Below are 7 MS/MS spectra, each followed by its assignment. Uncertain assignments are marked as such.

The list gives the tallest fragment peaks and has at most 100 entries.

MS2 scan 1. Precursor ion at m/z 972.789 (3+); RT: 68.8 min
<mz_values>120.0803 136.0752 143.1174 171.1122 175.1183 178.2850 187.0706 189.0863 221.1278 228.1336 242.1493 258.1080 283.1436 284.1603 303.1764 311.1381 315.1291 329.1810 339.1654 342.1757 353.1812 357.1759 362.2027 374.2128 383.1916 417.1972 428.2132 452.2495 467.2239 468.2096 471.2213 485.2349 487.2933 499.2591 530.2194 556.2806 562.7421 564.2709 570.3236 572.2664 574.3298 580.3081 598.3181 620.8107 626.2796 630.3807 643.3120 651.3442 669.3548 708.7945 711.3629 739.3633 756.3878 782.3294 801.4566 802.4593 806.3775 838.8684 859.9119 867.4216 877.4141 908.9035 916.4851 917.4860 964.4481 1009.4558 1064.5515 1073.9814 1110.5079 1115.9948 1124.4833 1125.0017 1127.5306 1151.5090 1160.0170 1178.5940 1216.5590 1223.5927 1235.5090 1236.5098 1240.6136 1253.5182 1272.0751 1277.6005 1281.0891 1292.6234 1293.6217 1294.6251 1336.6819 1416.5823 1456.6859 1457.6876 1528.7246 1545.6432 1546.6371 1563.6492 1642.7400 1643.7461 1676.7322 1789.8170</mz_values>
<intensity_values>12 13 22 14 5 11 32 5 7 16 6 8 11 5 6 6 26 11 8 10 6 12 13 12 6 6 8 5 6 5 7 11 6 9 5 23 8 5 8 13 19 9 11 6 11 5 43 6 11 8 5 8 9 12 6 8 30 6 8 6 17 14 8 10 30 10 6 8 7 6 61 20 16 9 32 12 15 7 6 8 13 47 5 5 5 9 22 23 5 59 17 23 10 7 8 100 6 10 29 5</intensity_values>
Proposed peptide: GLGEQLATENNLIFYEC[+57.0215]SAYSGHNTK - 99%
Peak identities: 362.2027 y3+; 499.2591 y4+; 556.2806 y5+; 643.3120 y6+; 806.3775 y7+; 877.4141 y8+; 964.4481 y9+; 1124.4833 y10+; 562.7421 y10++; 1253.5182 y11+; 1416.5823 y12+; 708.7945 y12++; 1563.6492 y13+; 782.3294 y13++; 1676.7322 y14+; 838.8684 y14++; 1789.8170 y15+; 1009.4558 y17++; 1073.9814 y18++; 1160.0170 y20++; 1216.5590 y21++; 171.1122 b2+; 228.1336 b3+; 357.1759 b4+; 485.2349 b5+; 598.3181 b6+; 669.3548 b7+; 1127.5306 b11+; 1240.6136 b12+; 1235.5090 y11-H2O+; 1545.6432 y13-H2O+; 1115.9948 y19-NH3++; 1151.5090 y20-NH3++; 1272.0751 y22-NH3++; 339.1654 b4-H2O+; 467.2239 b5-H2O+; 468.2096 b5-NH3+; 580.3081 b6-H2O+; 651.3442 b7-H2O+; 1110.5079 b11-NH3+; 1223.5927 b12-NH3+; 1336.6819 b13-NH3+; 143.1174 a2+; 329.1810 a4+; 570.3236 a6+; 187.0706 internal-GE; 242.1493 internal-QL; 258.1080 internal-EQ; 283.1436 internal-FY-CO; 311.1381 internal-FY; 315.1291 internal-GEQ; 342.1757 internal-NNL; 428.2132 internal-LGEQ; 471.2213 internal-ENNL; 120.0803 immonium F; 136.0752 immonium Y; 1236.5098 y11-H2O+ iso1; 1546.6371 y13-H2O+ iso1

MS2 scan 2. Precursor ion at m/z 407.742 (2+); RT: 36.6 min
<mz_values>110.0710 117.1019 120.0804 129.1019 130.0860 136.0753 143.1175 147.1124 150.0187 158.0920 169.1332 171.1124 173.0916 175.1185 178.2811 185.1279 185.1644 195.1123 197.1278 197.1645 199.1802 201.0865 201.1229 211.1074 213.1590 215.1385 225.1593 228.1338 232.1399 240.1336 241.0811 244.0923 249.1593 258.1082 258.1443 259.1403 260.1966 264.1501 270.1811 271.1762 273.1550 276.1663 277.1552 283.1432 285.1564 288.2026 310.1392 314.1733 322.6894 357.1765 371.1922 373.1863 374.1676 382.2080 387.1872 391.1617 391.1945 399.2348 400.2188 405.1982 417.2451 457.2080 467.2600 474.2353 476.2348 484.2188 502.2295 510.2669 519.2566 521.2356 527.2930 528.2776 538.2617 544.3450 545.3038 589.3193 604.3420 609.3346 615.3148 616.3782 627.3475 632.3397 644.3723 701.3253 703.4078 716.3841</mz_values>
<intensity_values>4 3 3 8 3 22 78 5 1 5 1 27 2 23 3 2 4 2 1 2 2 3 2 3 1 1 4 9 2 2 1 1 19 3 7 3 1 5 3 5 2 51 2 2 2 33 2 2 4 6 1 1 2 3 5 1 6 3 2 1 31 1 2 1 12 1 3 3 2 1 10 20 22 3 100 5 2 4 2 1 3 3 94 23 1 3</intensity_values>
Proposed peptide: GLVQELR - 95%
Peak identities: 175.1185 y1+; 288.2026 y2+; 417.2451 y3+; 545.3038 y4+; 273.1550 y4++; 644.3723 y5+; 322.6894 y5++; 171.1124 b2+; 270.1811 b3+; 158.0920 y1-NH3+; 271.1762 y2-NH3+; 399.2348 y3-H2O+; 400.2188 y3-NH3+; 527.2930 y4-H2O+; 528.2776 y4-NH3+; 264.1501 y4-H2O++; 627.3475 y5-NH3+; 314.1733 y5-NH3++; 143.1175 a2+; 185.1644 internal-LV-CO; 213.1590 internal-LV; 228.1338 internal-VQ; 258.1082 internal-QE; 357.1765 internal-VQE; 371.1922 internal-QEL

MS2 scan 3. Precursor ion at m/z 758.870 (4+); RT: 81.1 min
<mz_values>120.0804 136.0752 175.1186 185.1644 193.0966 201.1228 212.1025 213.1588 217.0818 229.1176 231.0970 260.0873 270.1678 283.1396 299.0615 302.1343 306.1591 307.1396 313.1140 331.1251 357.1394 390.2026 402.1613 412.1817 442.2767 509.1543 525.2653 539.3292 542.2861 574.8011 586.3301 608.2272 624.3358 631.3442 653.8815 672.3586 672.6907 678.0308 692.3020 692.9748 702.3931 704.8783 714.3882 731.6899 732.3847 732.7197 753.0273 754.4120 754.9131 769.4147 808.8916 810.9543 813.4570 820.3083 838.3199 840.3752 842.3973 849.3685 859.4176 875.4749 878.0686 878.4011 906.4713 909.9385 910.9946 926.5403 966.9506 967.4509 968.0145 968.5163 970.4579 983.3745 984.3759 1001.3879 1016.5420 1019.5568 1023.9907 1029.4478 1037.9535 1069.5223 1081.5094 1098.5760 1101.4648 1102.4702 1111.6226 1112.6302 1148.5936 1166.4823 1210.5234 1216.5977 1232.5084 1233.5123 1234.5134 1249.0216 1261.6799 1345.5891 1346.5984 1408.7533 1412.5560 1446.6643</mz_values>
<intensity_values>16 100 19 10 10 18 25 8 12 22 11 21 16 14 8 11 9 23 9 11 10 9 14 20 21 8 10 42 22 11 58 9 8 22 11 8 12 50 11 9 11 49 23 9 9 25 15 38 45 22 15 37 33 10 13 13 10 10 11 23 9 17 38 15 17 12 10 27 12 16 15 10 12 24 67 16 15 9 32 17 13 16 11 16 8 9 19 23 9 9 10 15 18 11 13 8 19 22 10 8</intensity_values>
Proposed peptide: GGGYESESAYPNAELVFLEIHNIHVMR - 99%
Peak identities: 175.1186 y1+; 306.1591 y2+; 542.2861 y4+; 769.4147 y6+; 906.4713 y7+; 1019.5568 y8+; 1148.5936 y9+; 574.8011 y9++; 1261.6799 y10+; 631.3442 y10++; 1408.7533 y11+; 704.8783 y11++; 754.4120 y12++; 810.9543 y13++; 875.4749 y14++; 910.9946 y15++; 968.0145 y16++; 1016.5420 y17++; 678.0308 y17+++; 732.3847 y18+++; 838.3199 b9+; 1001.3879 b10+; 1412.5560 b14+; 820.3083 b9-H2O+; 983.3745 b10-H2O+; 283.1396 internal-PNA; 390.2026 internal-FLE; 412.1817 internal-PNAE; 525.2653 internal-PNAEL; 624.3358 internal-PNAELV; 120.0804 immonium F; 136.0752 immonium Y; 754.9131 y12++ iso1; 968.5163 y16++ iso1; 984.3759 b10-H2O+ iso1

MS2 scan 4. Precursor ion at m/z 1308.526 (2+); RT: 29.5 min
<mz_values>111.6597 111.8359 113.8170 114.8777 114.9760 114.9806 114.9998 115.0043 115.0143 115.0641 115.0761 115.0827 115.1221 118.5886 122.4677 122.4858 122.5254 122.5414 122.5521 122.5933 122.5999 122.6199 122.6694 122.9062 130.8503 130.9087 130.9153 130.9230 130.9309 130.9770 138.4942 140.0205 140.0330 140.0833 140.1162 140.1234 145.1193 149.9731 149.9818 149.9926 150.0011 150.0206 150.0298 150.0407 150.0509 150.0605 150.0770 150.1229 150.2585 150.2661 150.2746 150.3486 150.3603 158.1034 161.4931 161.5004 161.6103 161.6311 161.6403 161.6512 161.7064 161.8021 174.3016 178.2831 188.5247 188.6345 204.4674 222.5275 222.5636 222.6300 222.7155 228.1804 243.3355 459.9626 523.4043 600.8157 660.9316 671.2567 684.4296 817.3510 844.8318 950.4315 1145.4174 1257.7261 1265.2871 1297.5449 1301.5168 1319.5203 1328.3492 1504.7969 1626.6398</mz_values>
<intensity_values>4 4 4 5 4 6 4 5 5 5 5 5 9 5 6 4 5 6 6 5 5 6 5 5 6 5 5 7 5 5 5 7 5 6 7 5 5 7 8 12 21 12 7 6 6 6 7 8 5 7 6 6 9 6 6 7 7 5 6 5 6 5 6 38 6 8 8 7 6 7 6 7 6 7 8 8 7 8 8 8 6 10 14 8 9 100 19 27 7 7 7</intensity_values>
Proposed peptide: [-17.0265]-QDLC[+57.0215]GATTC[+57.0215]DTLGM[+15.9949]ADVGTMC[+57.0215]DPK - 30% / [-17.0265]-QDLC[+57.0215]GATTC[+57.0215]DTLGMADVGTM[+15.9949]C[+57.0215]DPK - 30%
Localization is not certain.
Peak identities (top candidate): 1297.5449 y12+; 1319.5203 b12+; 1301.5168 b12-H2O+

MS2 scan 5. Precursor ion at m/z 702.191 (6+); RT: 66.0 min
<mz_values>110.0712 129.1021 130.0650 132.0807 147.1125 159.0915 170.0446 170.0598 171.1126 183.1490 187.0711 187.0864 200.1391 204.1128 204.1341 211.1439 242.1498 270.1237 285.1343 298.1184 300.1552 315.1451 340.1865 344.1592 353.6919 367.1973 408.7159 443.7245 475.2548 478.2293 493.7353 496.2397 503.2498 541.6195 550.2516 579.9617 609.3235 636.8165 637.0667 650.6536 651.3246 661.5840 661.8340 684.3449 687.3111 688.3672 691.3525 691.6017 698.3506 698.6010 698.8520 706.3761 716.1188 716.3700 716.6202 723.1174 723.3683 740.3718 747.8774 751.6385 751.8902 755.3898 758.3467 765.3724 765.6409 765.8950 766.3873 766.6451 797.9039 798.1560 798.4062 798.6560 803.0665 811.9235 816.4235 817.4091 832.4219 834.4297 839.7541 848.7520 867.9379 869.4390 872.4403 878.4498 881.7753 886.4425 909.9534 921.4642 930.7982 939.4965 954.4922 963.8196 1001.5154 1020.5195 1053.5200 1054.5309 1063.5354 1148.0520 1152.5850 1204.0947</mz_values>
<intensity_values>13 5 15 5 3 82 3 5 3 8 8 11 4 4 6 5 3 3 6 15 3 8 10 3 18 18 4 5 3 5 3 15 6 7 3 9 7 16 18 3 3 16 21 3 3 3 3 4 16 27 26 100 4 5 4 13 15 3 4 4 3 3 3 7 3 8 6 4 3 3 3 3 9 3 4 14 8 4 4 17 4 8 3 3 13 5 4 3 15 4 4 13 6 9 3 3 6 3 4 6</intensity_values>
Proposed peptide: HFQHHAKPNIFHKDPDVNMLHVFVLGEWQPIEYGK - 99%
Peak identities: 147.1125 y1+; 204.1341 y2+; 367.1973 y3+; 496.2397 y4+; 609.3235 y5+; 706.3761 y6+; 353.6919 y6++; 834.4297 y7+; 1020.5195 y8+; 285.1343 b2+; 550.2516 b4+; 687.3111 b5+; 344.1592 b5++; 758.3467 b6+; 886.4425 b7+; 443.7245 b7++; 747.8774 b12++; 811.9235 b13++; 541.6195 b13+++; 869.4390 b14++; 579.9617 b14+++; 650.6536 b16+++; 765.3724 b19+++; 1204.0947 b20++; 803.0665 b20+++; 848.7520 b21+++; 881.7753 b22+++; 930.7982 b23+++; 963.8196 b24+++; 1001.5154 b25+++; 1063.5354 b27+++; 129.1021 y1-H2O+; 478.2293 y4-H2O+; 688.3672 y6-H2O+; 816.4235 y7-H2O+; 817.4091 y7-NH3+; 408.7159 y7-H2O++; 651.3246 y11-H2O++; 171.1126 internal-LG; 183.1490 internal-PI-CO; 187.0711 internal-GE; 200.1391 internal-AK; 211.1439 internal-PI; 300.1552 internal-LGE; 315.1451 internal-WQ; 340.1865 internal-PIE; 503.2498 internal-PIEY; 110.0712 immonium H; 159.0915 immonium W

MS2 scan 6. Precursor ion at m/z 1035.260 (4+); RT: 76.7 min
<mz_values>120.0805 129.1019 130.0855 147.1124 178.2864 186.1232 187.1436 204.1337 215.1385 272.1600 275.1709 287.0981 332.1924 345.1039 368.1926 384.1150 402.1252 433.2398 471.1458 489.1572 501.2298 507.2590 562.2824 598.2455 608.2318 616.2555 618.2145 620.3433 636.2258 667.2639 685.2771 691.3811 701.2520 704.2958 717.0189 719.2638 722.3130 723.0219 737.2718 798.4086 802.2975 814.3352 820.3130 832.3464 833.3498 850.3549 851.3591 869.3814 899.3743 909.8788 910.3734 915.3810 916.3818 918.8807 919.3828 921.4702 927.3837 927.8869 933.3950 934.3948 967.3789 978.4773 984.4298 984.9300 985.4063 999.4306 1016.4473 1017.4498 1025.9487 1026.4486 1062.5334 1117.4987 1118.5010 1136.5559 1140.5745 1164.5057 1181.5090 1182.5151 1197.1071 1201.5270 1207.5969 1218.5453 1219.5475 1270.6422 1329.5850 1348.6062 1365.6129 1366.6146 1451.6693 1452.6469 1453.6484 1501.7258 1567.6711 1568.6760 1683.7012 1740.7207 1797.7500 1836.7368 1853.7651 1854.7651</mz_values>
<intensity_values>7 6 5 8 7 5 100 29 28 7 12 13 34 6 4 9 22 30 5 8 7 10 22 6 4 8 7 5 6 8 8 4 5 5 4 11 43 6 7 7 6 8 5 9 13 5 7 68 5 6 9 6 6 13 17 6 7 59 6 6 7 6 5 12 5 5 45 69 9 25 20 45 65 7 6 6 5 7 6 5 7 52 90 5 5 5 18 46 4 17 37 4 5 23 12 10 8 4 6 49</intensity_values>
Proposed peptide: VREAENVAFANKDQHQLDTILFFDEANTTEAISC[+57.0215]IK - 90%
Peak identities: 147.1124 y1+; 507.2590 y4+; 620.3433 y5+; 691.3811 y6+; 921.4702 y8+; 1136.5559 y10+; 1207.5969 y11+; 1451.6693 y13+; 798.4086 b7+; 723.0219 b19+++; 1140.5745 b20++; 1197.1071 b21++; 1270.6422 b22++; 1501.7258 b26++; 129.1019 y1-H2O+; 130.0855 y1-NH3+; 120.0805 b2-NH3++; 368.1926 b3-NH3+

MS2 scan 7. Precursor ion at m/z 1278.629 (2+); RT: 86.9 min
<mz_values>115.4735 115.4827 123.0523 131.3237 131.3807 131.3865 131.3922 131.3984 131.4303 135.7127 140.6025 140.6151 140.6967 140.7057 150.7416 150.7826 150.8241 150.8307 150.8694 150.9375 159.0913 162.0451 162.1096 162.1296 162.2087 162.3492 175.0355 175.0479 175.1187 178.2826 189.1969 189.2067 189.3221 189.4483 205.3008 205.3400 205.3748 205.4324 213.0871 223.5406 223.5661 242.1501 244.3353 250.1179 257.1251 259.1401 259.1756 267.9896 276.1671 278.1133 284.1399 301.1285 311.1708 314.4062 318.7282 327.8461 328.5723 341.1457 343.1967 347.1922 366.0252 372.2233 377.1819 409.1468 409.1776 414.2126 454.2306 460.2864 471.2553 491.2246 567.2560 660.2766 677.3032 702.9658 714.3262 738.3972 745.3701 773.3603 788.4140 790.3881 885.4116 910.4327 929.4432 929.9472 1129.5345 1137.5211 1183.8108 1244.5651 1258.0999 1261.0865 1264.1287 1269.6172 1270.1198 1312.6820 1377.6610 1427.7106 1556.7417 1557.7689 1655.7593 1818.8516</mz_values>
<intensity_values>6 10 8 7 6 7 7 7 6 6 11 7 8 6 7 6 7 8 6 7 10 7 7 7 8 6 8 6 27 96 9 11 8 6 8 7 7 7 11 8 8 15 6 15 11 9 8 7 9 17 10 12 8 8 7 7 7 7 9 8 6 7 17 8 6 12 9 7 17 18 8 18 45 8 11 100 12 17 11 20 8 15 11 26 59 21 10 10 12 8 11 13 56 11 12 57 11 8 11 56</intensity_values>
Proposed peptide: AGLQSLEASGRLEDEFDMFALTR - 90%
Peak identities: 175.1187 y1+; 276.1671 y2+; 460.2864 y4+; 738.3972 y6+; 1129.5345 y9+; 1244.5651 y10+; 929.4432 y16++; 242.1501 b3+; 1312.6820 b13+; 1427.7106 b14+; 1556.7417 b15+; 1818.8516 b17+; 259.1401 y2-NH3+; 372.2233 y3-NH3+; 885.4116 y15-NH3++; 1269.6172 p-H2O++; 1270.1198 p-NH3++

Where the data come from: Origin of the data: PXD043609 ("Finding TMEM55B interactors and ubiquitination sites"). The sample derives from Homo sapiens. Sample conditions: strain: U2OS; material: cells; genotype: overexpression of TMEM55B-GFP; extract: GFP immunoprecipitation, gel bands. The enzyme used for digestion was trypsin. The mass spectrometer used was Orbitrap Fusion Lumos, with HCD as the fragmentation method.